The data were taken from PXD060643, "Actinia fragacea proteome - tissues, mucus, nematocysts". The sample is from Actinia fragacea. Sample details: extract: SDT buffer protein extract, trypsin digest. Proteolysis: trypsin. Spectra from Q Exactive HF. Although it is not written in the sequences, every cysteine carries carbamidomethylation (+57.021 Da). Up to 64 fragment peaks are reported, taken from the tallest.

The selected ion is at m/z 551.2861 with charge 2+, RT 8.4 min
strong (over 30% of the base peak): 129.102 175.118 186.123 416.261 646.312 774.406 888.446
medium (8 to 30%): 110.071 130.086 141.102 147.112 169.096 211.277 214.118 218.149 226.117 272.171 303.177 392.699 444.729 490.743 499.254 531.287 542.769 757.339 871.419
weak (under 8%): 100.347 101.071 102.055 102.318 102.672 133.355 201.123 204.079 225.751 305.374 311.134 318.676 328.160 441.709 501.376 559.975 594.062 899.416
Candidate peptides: {"NVNKDDIQR": "99%"}
Calculated monoisotopic mass: 1100.5574 Da | Precursor error: +0.2 ppm | Intensity explained: 61% | Bonds covered: 7 of 8 | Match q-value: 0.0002 | Neutral mass: 1100.558 Da
Fragment assignments: immonium Q (101.071), y1 (175.118), a2 (186.123), b2 (214.118), y2 (303.177), b3-NH3 (311.134), b3 (328.160), y3 (416.261), y7²⁺ (444.729), y4 (531.287), precursor-NH3²⁺ (542.769), y5 (646.312), y6 (774.406), y7-NH3 (871.419), y7 (888.446)